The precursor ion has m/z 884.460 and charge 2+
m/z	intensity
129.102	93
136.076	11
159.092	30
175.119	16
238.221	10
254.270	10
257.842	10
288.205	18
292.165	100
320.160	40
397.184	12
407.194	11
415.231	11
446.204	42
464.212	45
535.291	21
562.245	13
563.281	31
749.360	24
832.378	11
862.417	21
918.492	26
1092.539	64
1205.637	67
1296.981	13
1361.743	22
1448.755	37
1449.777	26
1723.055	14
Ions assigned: a1 at 129.102, imm. Y at 136.076, a2 at 292.165, b2 at 320.160, b3 at 407.194, b4-H2O at 446.204, b4 at 464.212, a5 at 535.291, b5 at 563.281, y9 at 918.492, y11 at 1092.539, y12 at 1205.637, y14 at 1361.743, y15 at 1448.755
Interpretation: (+57.02)-VYSGVLSSGDSVLNSVK - 0.35 or something unlisted - 0.65
Measured neutral mass: 1766.905 Da

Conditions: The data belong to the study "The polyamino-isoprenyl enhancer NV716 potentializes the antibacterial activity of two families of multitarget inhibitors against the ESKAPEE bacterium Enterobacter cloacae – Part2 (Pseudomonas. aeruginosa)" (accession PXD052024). The origin of the sample is Pseudomonas aeruginosa BWHPSA046. Recorded for this sample: strain: PAO1; material: total cell lysate; extract: streptavidin enrichment of desthiobiotin-clicked proteins. Proteins were proteolysed with trypsin. Data were collected on Q Exactive Plus. Fragment peaks have been charge-reduced to 1+ wherever their charge could be determined.